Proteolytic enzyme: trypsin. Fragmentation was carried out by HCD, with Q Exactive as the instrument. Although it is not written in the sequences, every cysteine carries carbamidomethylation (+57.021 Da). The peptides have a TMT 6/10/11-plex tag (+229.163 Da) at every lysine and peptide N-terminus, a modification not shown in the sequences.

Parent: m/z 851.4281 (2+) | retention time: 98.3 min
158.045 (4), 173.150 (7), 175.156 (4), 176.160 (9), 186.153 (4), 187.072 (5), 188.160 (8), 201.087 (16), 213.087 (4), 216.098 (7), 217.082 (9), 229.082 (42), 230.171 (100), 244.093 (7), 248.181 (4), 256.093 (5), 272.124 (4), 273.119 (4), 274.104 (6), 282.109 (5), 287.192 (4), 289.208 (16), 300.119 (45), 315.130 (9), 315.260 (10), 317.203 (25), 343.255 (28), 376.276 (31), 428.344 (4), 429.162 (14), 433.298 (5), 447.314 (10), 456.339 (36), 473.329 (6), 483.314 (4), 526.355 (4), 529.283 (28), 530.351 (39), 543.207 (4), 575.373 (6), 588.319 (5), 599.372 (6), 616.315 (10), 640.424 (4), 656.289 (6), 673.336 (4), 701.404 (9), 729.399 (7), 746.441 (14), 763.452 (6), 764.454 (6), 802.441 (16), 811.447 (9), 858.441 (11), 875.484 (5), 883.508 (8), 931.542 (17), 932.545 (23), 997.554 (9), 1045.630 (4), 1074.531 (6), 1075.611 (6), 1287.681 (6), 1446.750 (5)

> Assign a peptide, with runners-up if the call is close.
SPDSLEFS[Phospho]PGK [confident, 99%]

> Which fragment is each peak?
{"230.171": "tag ion", "300.119": "internal-PDS", "530.351": "y3", "376.276": "y1", "529.283": "b3", "317.203": "b1", "802.441": "p-H3PO4++", "289.208": "a1", "746.441": "y5-H3PO4", "858.441": "b6", "616.315": "b4", "701.404": "a5", "729.399": "b5", "1287.681": "y10-H3PO4", "599.372": "y4-H3PO4", "1074.531": "b8-H3PO4", "282.109": "internal-PDS-H2O", "433.298": "y2", "875.484": "y6-H3PO4", "588.319": "a4"}

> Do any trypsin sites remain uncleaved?
No missed sites.